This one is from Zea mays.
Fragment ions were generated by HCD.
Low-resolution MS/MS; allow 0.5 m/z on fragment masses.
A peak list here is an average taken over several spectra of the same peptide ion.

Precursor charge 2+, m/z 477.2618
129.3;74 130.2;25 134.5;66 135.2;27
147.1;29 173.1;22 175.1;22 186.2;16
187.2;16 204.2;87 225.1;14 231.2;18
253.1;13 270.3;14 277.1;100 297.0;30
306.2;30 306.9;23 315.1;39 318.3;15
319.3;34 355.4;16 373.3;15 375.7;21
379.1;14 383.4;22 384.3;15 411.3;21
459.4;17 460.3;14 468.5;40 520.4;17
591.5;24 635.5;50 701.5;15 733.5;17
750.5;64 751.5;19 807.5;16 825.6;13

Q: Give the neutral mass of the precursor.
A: In daltons, 952.509, from (m/z − 1.00728) × 2.

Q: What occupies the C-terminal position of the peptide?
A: Lysine (K).

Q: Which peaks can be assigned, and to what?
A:
a1 or y1-H2O 129.3
y1 147.1
y2-H2O 186.2
y2 204.2
b2 270.3
b5²⁺ 318.3
y3 319.3
a3 355.4
b3 383.4
prec-H2O²⁺ 468.5
b4 520.4
b5 635.5
b6-NH3 733.5
b6 750.5
b6+i 751.5
b7 807.5

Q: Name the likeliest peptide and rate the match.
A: {"RLLHDDGK": 0.99}

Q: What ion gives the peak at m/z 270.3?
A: That peak, m/z 270.3, is b2: the first 2 residues (RL), charge 1+.

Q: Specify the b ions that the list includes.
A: b2, b3, b4, b5, b6 and b7.

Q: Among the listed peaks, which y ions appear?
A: y1, y2 and y3.